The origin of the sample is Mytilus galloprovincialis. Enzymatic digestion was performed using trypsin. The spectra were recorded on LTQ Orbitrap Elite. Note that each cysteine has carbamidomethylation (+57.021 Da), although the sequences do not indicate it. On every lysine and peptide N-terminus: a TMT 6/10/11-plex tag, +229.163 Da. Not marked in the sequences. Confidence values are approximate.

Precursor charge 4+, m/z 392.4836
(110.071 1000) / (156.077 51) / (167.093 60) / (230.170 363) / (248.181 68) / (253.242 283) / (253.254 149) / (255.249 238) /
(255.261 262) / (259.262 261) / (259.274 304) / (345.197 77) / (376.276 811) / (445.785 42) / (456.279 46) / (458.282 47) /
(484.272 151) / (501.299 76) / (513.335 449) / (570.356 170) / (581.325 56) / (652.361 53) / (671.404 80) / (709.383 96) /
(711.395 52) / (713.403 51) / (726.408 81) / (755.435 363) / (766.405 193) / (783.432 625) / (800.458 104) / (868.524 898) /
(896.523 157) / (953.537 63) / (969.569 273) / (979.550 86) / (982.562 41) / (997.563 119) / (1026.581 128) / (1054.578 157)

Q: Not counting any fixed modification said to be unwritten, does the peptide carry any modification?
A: No modification to report.

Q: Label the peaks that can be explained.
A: 376.276 y1 +K; 513.335 y2 +H; 570.356 y3 +G; 671.404 y4 +T; 969.569 y8; 345.197 b1 +D; 501.299 b2 +R; 726.408 b5 +PAG; 783.432 b6 +G; 896.523 b7 +I; 997.563 b8 +T; 1054.578 b9 +G; 484.272 b2-NH3; 581.325 b3-NH3; 652.361 b4-NH3; 709.383 b5-NH3; 766.405 b6-NH3; 979.550 b8-H2O; 755.435 a6; 868.524 a7; 110.071 imm H; 230.170 whole tag

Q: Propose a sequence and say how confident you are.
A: DRPAGGITGHK
How sure: 0.99

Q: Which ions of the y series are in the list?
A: y1, y2, y3, y4 and y8.

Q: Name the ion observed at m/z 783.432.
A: The m/z 783.432 peak is b6, meaning the first 6 residues (DRPAGG), charge 1+.

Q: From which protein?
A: Malic enzyme (MGAL_10B040490, A0A8B6DP52), residues 383 to 393.

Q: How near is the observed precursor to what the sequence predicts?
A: Error +0.6 ppm vs. calculated m/z 392.4834.